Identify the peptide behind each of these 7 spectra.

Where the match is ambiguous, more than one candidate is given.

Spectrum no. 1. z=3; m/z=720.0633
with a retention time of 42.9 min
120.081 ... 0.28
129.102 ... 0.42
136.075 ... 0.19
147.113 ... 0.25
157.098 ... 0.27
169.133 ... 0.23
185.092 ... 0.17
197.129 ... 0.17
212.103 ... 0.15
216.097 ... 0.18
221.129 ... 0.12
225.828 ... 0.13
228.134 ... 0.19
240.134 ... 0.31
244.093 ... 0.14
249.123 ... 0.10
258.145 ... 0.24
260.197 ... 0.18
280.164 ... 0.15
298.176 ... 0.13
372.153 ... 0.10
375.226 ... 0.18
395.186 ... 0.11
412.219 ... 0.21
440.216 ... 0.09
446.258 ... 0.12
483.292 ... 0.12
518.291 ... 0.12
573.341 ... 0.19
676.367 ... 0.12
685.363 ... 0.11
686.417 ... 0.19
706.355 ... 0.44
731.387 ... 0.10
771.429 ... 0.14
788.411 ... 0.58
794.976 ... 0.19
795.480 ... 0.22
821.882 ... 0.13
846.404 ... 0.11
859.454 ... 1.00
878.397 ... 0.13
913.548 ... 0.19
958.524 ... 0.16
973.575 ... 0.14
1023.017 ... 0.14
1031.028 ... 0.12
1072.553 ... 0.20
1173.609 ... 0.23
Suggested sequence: GVTFLTGLPVTNVAGNEIDLK, 99%
Bonds covered: 14 of 20
Peaks accounted for:
120.081 ... 0.28 "F immonium"
129.102 ... 0.42 "a2"
136.075 ... 0.19 "n/a"
147.113 ... 0.25 "y1"
157.098 ... 0.27 "b2"
169.133 ... 0.23 "int PV-CO"
185.092 ... 0.17 "n/a"
197.129 ... 0.17 "int PV"
212.103 ... 0.15 "n/a"
216.097 ... 0.18 "int TN"
221.129 ... 0.12 "int TF-CO"
225.828 ... 0.13 "n/a"
228.134 ... 0.19 "int VAG"
240.134 ... 0.31 "b3-H2O"
244.093 ... 0.14 "int NE"
249.123 ... 0.10 "int TF"
258.145 ... 0.24 "b3"
260.197 ... 0.18 "y2"
280.164 ... 0.15 "int PVT-H2O"
298.176 ... 0.13 "int PVT"
372.153 ... 0.10 "int AGNE"
375.226 ... 0.18 "y3"
395.186 ... 0.11 "n/a"
412.219 ... 0.21 "int PVTN"
440.216 ... 0.09 "n/a"
446.258 ... 0.12 "n/a"
483.292 ... 0.12 "n/a"
518.291 ... 0.12 "b5"
573.341 ... 0.19 "n/a"
676.367 ... 0.12 "b7"
685.363 ... 0.11 "y13++"
686.417 ... 0.19 "n/a"
706.355 ... 0.44 "n/a"
731.387 ... 0.10 "y6"
771.429 ... 0.14 "b8-H2O"
788.411 ... 0.58 "y7"
794.976 ... 0.19 "n/a"
795.480 ... 0.22 "n/a"
821.882 ... 0.13 "n/a"
846.404 ... 0.11 "n/a"
859.454 ... 1.00 "y8"
878.397 ... 0.13 "n/a"
913.548 ... 0.19 "n/a"
958.524 ... 0.16 "y9"
973.575 ... 0.14 "n/a"
1023.017 ... 0.14 "n/a"
1031.028 ... 0.12 "n/a"
1072.553 ... 0.20 "y10"
1173.609 ... 0.23 "y11"

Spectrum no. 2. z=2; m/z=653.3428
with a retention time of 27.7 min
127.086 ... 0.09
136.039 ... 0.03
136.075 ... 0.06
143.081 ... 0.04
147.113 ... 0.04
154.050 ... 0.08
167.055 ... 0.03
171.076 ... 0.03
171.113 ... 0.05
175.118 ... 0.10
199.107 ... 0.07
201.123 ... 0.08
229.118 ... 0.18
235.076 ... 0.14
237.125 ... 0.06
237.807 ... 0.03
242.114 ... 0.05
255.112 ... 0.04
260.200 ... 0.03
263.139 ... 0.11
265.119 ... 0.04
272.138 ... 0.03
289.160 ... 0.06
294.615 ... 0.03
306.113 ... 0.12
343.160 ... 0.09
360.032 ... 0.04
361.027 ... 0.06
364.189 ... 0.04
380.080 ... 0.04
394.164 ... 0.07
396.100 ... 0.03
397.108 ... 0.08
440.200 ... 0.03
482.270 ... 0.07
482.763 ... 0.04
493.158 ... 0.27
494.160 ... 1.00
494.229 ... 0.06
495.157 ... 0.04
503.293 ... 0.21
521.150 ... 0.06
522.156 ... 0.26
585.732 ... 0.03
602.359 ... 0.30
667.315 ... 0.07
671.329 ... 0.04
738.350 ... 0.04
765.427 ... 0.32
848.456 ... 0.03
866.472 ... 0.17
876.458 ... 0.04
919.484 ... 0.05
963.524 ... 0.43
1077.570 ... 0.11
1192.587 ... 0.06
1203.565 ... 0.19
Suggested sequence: LDNPTYVTINR, 99%
Bonds covered: 9 of 10
Peaks accounted for:
127.086 ... 0.09 "n/a"
136.039 ... 0.03 "n/a"
136.075 ... 0.06 "Y immonium"
143.081 ... 0.04 "n/a"
147.113 ... 0.04 "n/a"
154.050 ... 0.08 "n/a"
167.055 ... 0.03 "n/a"
171.076 ... 0.03 "n/a"
171.113 ... 0.05 "n/a"
175.118 ... 0.10 "y1"
199.107 ... 0.07 "n/a"
201.123 ... 0.08 "a2"
229.118 ... 0.18 "b2"
235.076 ... 0.14 "n/a"
237.125 ... 0.06 "n/a"
237.807 ... 0.03 "n/a"
242.114 ... 0.05 "n/a"
255.112 ... 0.04 "n/a"
260.200 ... 0.03 "n/a"
263.139 ... 0.11 "n/a"
265.119 ... 0.04 "n/a"
272.138 ... 0.03 "y2-NH3"
289.160 ... 0.06 "y2"
294.615 ... 0.03 "n/a"
306.113 ... 0.12 "n/a"
343.160 ... 0.09 "b3"
360.032 ... 0.04 "n/a"
361.027 ... 0.06 "n/a"
364.189 ... 0.04 "n/a"
380.080 ... 0.04 "n/a"
394.164 ... 0.07 "n/a"
396.100 ... 0.03 "n/a"
397.108 ... 0.08 "n/a"
440.200 ... 0.03 "n/a"
482.270 ... 0.07 "y8++"
482.763 ... 0.04 "n/a"
493.158 ... 0.27 "n/a"
494.160 ... 1.00 "n/a"
494.229 ... 0.06 "n/a"
495.157 ... 0.04 "n/a"
503.293 ... 0.21 "y4"
521.150 ... 0.06 "n/a"
522.156 ... 0.26 "n/a"
585.732 ... 0.03 "n/a"
602.359 ... 0.30 "y5"
667.315 ... 0.07 "n/a"
671.329 ... 0.04 "n/a"
738.350 ... 0.04 "n/a"
765.427 ... 0.32 "y6"
848.456 ... 0.03 "y7-H2O"
866.472 ... 0.17 "y7"
876.458 ... 0.04 "n/a"
919.484 ... 0.05 "n/a"
963.524 ... 0.43 "y8"
1077.570 ... 0.11 "y9"
1192.587 ... 0.06 "y10"
1203.565 ... 0.19 "n/a"

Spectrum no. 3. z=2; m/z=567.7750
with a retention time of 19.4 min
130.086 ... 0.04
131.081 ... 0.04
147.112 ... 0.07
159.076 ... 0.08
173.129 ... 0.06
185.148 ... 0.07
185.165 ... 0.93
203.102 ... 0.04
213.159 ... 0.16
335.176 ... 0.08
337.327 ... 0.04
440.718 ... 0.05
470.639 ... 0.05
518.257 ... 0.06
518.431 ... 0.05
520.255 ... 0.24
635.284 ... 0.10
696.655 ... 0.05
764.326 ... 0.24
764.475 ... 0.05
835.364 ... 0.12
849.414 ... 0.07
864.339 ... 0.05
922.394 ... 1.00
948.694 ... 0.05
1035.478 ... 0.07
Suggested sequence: VISAEDGQGMK, 99%
Bonds covered: 8 of 10
Peaks accounted for:
130.086 ... 0.04 "y1-NH3"
131.081 ... 0.04 "int SA-CO"
147.112 ... 0.07 "y1"
159.076 ... 0.08 "int SA"
173.129 ... 0.06 "n/a"
185.148 ... 0.07 "n/a"
185.165 ... 0.93 "a2"
203.102 ... 0.04 "n/a"
213.159 ... 0.16 "b2"
335.176 ... 0.08 "y3"
337.327 ... 0.04 "n/a"
440.718 ... 0.05 "n/a"
470.639 ... 0.05 "n/a"
518.257 ... 0.06 "n/a"
518.431 ... 0.05 "n/a"
520.255 ... 0.24 "y5"
635.284 ... 0.10 "y6"
696.655 ... 0.05 "n/a"
764.326 ... 0.24 "y7"
764.475 ... 0.05 "n/a"
835.364 ... 0.12 "y8"
849.414 ... 0.07 "n/a"
864.339 ... 0.05 "n/a"
922.394 ... 1.00 "y9"
948.694 ... 0.05 "n/a"
1035.478 ... 0.07 "y10"

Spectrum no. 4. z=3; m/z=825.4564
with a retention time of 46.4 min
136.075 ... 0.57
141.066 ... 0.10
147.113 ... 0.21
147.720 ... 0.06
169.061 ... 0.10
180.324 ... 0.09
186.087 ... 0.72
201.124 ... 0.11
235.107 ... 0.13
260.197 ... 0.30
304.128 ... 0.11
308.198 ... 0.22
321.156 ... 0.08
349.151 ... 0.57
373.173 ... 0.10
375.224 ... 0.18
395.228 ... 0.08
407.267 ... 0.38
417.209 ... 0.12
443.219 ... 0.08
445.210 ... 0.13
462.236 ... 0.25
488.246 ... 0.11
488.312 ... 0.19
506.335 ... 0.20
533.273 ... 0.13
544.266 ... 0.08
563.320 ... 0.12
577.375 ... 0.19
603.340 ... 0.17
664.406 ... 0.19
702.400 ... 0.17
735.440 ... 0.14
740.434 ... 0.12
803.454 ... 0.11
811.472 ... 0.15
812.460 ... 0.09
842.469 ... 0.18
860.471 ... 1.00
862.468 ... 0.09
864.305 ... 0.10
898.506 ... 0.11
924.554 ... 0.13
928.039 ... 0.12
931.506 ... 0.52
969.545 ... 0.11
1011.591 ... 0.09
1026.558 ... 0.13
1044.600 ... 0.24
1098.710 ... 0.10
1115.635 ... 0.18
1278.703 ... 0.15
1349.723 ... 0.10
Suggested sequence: ANYLASPPLVVAYALAGTVDIDLK, 99%
Bonds covered: 19 of 23
Peaks accounted for:
136.075 ... 0.57 "Y immonium"
141.066 ... 0.10 "n/a"
147.113 ... 0.21 "y1"
147.720 ... 0.06 "n/a"
169.061 ... 0.10 "b2-NH3"
180.324 ... 0.09 "n/a"
186.087 ... 0.72 "b2"
201.124 ... 0.11 "int TV"
235.107 ... 0.13 "int AY"
260.197 ... 0.30 "y2"
304.128 ... 0.11 "n/a"
308.198 ... 0.22 "int PPL"
321.156 ... 0.08 "a3"
349.151 ... 0.57 "b3"
373.173 ... 0.10 "int GTVD"
375.224 ... 0.18 "y3"
395.228 ... 0.08 "int SPPL"
407.267 ... 0.38 "int PPLV"
417.209 ... 0.12 "n/a"
443.219 ... 0.08 "n/a"
445.210 ... 0.13 "b4-NH3"
462.236 ... 0.25 "b4"
488.246 ... 0.11 "n/a"
488.312 ... 0.19 "y4"
506.335 ... 0.20 "int PPLVV"
533.273 ... 0.13 "b5"
544.266 ... 0.08 "n/a"
563.320 ... 0.12 "n/a"
577.375 ... 0.19 "int PPLVVA"
603.340 ... 0.17 "y5"
664.406 ... 0.19 "n/a"
702.400 ... 0.17 "y6"
735.440 ... 0.14 "n/a"
740.434 ... 0.12 "n/a"
803.454 ... 0.11 "y7"
811.472 ... 0.15 "n/a"
812.460 ... 0.09 "n/a"
842.469 ... 0.18 "y8-H2O"
860.471 ... 1.00 "y8"
862.468 ... 0.09 "n/a"
864.305 ... 0.10 "n/a"
898.506 ... 0.11 "n/a"
924.554 ... 0.13 "n/a"
928.039 ... 0.12 "y18++"
931.506 ... 0.52 "y9"
969.545 ... 0.11 "n/a"
1011.591 ... 0.09 "n/a"
1026.558 ... 0.13 "b10"
1044.600 ... 0.24 "y10"
1098.710 ... 0.10 "n/a"
1115.635 ... 0.18 "y11"
1278.703 ... 0.15 "y12"
1349.723 ... 0.10 "y13"

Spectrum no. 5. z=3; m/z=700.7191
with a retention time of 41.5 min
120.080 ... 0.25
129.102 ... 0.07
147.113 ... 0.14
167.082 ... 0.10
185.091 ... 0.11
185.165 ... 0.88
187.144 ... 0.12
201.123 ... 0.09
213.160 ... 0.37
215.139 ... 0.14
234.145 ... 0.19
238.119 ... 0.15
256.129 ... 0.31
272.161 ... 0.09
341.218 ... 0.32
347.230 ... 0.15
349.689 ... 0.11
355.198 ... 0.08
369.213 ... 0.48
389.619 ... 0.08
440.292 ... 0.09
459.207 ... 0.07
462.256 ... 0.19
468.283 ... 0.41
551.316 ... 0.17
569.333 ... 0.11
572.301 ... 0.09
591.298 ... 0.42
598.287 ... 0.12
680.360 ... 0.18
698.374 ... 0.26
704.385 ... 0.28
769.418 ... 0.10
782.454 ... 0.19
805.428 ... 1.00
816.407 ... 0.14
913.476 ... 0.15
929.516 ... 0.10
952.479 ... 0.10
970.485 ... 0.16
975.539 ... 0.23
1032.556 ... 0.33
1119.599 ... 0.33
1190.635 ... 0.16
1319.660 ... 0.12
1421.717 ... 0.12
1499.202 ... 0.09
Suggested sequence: IVPSAIVTEASGGITIEDLSK, 99%
Bonds covered: 14 of 20
Peaks accounted for:
120.080 ... 0.25 "n/a"
129.102 ... 0.07 "y1-H2O"
147.113 ... 0.14 "y1"
167.082 ... 0.10 "int PS-H2O"
185.091 ... 0.11 "int PS"
185.165 ... 0.88 "a2"
187.144 ... 0.12 "int IT-CO"
201.123 ... 0.09 "int VT"
213.160 ... 0.37 "b2"
215.139 ... 0.14 "int IT"
234.145 ... 0.19 "y2"
238.119 ... 0.15 "int PSA-H2O"
256.129 ... 0.31 "int PSA"
272.161 ... 0.09 "int SAI"
341.218 ... 0.32 "n/a"
347.230 ... 0.15 "y3"
349.689 ... 0.11 "n/a"
355.198 ... 0.08 "int VPSA"
369.213 ... 0.48 "int PSAI"
389.619 ... 0.08 "n/a"
440.292 ... 0.09 "n/a"
459.207 ... 0.07 "int TIED"
462.256 ... 0.19 "y4"
468.283 ... 0.41 "b5"
551.316 ... 0.17 "n/a"
569.333 ... 0.11 "int PSAIVT"
572.301 ... 0.09 "n/a"
591.298 ... 0.42 "y5"
598.287 ... 0.12 "n/a"
680.360 ... 0.18 "n/a"
698.374 ... 0.26 "n/a"
704.385 ... 0.28 "y6"
769.418 ... 0.10 "n/a"
782.454 ... 0.19 "n/a"
805.428 ... 1.00 "y7"
816.407 ... 0.14 "n/a"
913.476 ... 0.15 "n/a"
929.516 ... 0.10 "n/a"
952.479 ... 0.10 "n/a"
970.485 ... 0.16 "n/a"
975.539 ... 0.23 "y9"
1032.556 ... 0.33 "y10"
1119.599 ... 0.33 "y11"
1190.635 ... 0.16 "y12"
1319.660 ... 0.12 "y13"
1421.717 ... 0.12 "n/a"
1499.202 ... 0.09 "n/a"

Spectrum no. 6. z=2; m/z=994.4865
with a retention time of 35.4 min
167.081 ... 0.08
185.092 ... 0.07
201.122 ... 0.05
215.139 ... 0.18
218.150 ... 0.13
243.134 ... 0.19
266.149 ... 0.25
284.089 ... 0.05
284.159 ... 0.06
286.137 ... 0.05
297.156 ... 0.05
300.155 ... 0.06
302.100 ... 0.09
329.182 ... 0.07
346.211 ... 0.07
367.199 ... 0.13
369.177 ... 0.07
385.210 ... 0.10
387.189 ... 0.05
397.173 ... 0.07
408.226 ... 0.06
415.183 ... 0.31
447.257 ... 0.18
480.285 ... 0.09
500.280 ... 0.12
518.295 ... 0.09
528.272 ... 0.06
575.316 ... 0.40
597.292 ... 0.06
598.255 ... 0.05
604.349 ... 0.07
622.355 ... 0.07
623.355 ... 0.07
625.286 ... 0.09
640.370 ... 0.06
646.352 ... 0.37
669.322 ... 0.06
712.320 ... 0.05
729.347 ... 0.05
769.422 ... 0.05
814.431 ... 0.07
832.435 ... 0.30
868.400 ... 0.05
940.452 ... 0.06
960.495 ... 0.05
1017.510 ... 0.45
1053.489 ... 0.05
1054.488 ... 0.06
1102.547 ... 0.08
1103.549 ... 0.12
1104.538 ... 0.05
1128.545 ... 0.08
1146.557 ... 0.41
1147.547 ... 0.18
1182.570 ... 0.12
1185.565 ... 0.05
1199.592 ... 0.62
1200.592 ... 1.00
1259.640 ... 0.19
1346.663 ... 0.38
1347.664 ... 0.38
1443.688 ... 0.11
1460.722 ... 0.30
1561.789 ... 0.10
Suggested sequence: LEGDINSLEGQWAGATQAK, 99%
Bonds covered: 16 of 18
Peaks accounted for:
167.081 ... 0.08 "n/a"
185.092 ... 0.07 "n/a"
201.122 ... 0.05 "y2-NH3"
215.139 ... 0.18 "a2"
218.150 ... 0.13 "y2"
243.134 ... 0.19 "b2"
266.149 ... 0.25 "n/a"
284.089 ... 0.05 "int EGD-H2O"
284.159 ... 0.06 "n/a"
286.137 ... 0.05 "n/a"
297.156 ... 0.05 "n/a"
300.155 ... 0.06 "b3"
302.100 ... 0.09 "int EGD"
329.182 ... 0.07 "y3-NH3"
346.211 ... 0.07 "y3"
367.199 ... 0.13 "n/a"
369.177 ... 0.07 "n/a"
385.210 ... 0.10 "n/a"
387.189 ... 0.05 "a4"
397.173 ... 0.07 "b4-H2O"
408.226 ... 0.06 "n/a"
415.183 ... 0.31 "b4"
447.257 ... 0.18 "y4"
480.285 ... 0.09 "n/a"
500.280 ... 0.12 "y5-H2O"
518.295 ... 0.09 "y5"
528.272 ... 0.06 "b5"
575.316 ... 0.40 "y6"
597.292 ... 0.06 "n/a"
598.255 ... 0.05 "n/a"
604.349 ... 0.07 "n/a"
622.355 ... 0.07 "n/a"
623.355 ... 0.07 "n/a"
625.286 ... 0.09 "b6-NH3"
640.370 ... 0.06 "n/a"
646.352 ... 0.37 "y7"
669.322 ... 0.06 "n/a"
712.320 ... 0.05 "b7-NH3"
729.347 ... 0.05 "b7"
769.422 ... 0.05 "n/a"
814.431 ... 0.07 "y8-H2O"
832.435 ... 0.30 "y8"
868.400 ... 0.05 "n/a"
940.452 ... 0.06 "n/a"
960.495 ... 0.05 "y9"
1017.510 ... 0.45 "y10"
1053.489 ... 0.05 "n/a"
1054.488 ... 0.06 "n/a"
1102.547 ... 0.08 "n/a"
1103.549 ... 0.12 "n/a"
1104.538 ... 0.05 "n/a"
1128.545 ... 0.08 "y11-H2O"
1146.557 ... 0.41 "y11"
1147.547 ... 0.18 "n/a"
1182.570 ... 0.12 "n/a"
1185.565 ... 0.05 "n/a"
1199.592 ... 0.62 "n/a"
1200.592 ... 1.00 "n/a"
1259.640 ... 0.19 "y12"
1346.663 ... 0.38 "y13"
1347.664 ... 0.38 "y13 isotope"
1443.688 ... 0.11 "y14-NH3"
1460.722 ... 0.30 "y14"
1561.789 ... 0.10 "n/a"

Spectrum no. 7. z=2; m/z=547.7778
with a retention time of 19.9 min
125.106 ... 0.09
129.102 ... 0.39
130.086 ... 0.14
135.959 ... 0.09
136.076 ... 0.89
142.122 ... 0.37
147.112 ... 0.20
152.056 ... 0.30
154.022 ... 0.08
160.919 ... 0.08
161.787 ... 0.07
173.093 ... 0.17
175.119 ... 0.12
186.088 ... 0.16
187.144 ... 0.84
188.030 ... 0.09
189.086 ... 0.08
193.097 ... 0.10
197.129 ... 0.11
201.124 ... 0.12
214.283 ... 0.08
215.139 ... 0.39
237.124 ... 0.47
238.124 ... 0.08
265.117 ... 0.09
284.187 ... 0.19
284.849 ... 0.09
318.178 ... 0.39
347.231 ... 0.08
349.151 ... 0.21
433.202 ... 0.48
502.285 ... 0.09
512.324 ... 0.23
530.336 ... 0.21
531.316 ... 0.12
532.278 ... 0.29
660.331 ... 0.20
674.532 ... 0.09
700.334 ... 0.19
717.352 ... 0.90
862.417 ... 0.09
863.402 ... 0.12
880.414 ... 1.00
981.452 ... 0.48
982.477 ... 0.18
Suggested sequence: ITYGQVDGNK, 99%
Bonds covered: 8 of 9
Peaks accounted for:
125.106 ... 0.09 "n/a"
129.102 ... 0.39 "y1-H2O"
130.086 ... 0.14 "y1-NH3"
135.959 ... 0.09 "n/a"
136.076 ... 0.89 "Y immonium"
142.122 ... 0.37 "n/a"
147.112 ... 0.20 "y1"
152.056 ... 0.30 "n/a"
154.022 ... 0.08 "n/a"
160.919 ... 0.08 "n/a"
161.787 ... 0.07 "n/a"
173.093 ... 0.17 "n/a"
175.119 ... 0.12 "n/a"
186.088 ... 0.16 "int GQ"
187.144 ... 0.84 "a2"
188.030 ... 0.09 "n/a"
189.086 ... 0.08 "n/a"
193.097 ... 0.10 "n/a"
197.129 ... 0.11 "b2-H2O"
201.124 ... 0.12 "n/a"
214.283 ... 0.08 "n/a"
215.139 ... 0.39 "b2"
237.124 ... 0.47 "int TY-CO"
238.124 ... 0.08 "n/a"
265.117 ... 0.09 "int TY"
284.187 ... 0.19 "n/a"
284.849 ... 0.09 "n/a"
318.178 ... 0.39 "y3"
347.231 ... 0.08 "n/a"
349.151 ... 0.21 "int YGQ"
433.202 ... 0.48 "y4"
502.285 ... 0.09 "n/a"
512.324 ... 0.23 "n/a"
530.336 ... 0.21 "n/a"
531.316 ... 0.12 "n/a"
532.278 ... 0.29 "y5"
660.331 ... 0.20 "y6"
674.532 ... 0.09 "n/a"
700.334 ... 0.19 "y7-NH3"
717.352 ... 0.90 "y7"
862.417 ... 0.09 "n/a"
863.402 ... 0.12 "n/a"
880.414 ... 1.00 "y8"
981.452 ... 0.48 "y9"
982.477 ... 0.18 "n/a"

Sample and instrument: Proteins were digested with trypsin. Instrument: Q Exactive HF; fragmentation: HCD.